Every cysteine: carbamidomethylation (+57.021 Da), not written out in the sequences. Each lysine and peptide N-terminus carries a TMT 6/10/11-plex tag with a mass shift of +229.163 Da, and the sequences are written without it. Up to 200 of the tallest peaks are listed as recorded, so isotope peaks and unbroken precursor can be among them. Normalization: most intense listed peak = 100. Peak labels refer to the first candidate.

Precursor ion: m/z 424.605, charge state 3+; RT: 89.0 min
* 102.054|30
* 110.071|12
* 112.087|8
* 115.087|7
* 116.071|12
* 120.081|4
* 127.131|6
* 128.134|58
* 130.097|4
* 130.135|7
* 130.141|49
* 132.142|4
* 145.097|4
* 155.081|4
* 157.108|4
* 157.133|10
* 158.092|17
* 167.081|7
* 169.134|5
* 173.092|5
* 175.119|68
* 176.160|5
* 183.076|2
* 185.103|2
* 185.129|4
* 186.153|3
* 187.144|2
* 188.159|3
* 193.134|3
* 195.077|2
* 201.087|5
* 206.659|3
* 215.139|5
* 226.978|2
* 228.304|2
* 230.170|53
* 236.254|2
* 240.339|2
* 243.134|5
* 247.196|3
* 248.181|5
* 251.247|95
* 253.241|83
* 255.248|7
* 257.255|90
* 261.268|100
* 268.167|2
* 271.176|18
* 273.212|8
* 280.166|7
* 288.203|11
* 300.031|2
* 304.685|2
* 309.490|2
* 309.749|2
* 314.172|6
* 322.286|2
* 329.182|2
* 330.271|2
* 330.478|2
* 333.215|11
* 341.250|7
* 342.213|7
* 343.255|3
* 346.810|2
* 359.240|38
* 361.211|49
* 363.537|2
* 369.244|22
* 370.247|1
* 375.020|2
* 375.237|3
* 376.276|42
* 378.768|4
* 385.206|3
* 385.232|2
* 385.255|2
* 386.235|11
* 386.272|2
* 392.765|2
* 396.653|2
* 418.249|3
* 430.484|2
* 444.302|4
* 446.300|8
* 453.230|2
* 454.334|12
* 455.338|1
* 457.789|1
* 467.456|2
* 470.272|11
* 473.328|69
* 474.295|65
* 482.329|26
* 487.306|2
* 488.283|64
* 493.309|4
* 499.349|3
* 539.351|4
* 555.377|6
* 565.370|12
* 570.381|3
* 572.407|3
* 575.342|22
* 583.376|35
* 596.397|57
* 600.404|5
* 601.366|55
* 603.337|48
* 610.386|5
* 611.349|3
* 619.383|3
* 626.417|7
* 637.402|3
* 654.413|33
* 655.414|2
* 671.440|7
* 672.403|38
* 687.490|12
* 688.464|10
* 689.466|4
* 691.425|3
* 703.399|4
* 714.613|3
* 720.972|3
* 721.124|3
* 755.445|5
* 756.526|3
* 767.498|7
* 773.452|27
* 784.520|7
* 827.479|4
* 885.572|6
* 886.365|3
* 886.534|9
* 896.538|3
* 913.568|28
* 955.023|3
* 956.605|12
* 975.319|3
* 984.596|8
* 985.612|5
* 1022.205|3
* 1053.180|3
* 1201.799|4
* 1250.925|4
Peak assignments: 175.119 -> y1; 488.283 -> y4; 128.134 -> reporter; 601.366 -> y5; 230.170 -> intact tag; 130.141 -> reporter; 359.240 -> y3; 672.403 -> y6; 583.376 -> b3-NH3; 654.413 -> b4-NH3; 102.054 -> immonium E; 913.568 -> b6; 773.452 -> y7; 482.329 -> b2-NH3; 271.176 -> y2-NH3; 158.092 -> y1-NH3; 956.605 -> a7; 470.272 -> y4-H2O; 288.203 -> y2; 886.534 -> y8; 112.087 -> immonium R-NH3; 984.596 -> b7; 342.213 -> y3-NH3; 767.498 -> b5-NH3; 671.440 -> b4; 130.135 -> reporter; 784.520 -> b5; 314.172 -> internal ALE; 885.572 -> a6; 127.131 -> reporter; 755.445 -> y7-H2O; 600.404 -> b3; 157.108 -> y1-H2O; 896.538 -> b6-NH3; 385.206 -> internal ALEA; 756.526 -> a5; 572.407 -> a3; 386.272 -> b1; 392.765 -> b5^2; 655.414 -> b4-NH3+i
Proposed peptide: RITALEALR
Match confidence: confident
Not ruled out: none found
Modifications: only the fixed ones
Theoretical neutral mass: 1270.7924 Da
Matched intensity: 41%
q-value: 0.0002
Taxon: Mytilus galloprovincialis
Residues whose order the peaks leave open: none

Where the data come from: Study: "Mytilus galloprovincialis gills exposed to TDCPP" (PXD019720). Taxon: Mytilus galloprovincialis. Experimental condition: run type: fraction series; material: gills; mixed conditions: control, solvent control (acetone) and TDCPP 10 µg/L at 7 and 28 days; extract: high pH reversed-phase peptide fraction; fraction: fraction 7. The protease here was trypsin. Spectrometer: LTQ Orbitrap Elite.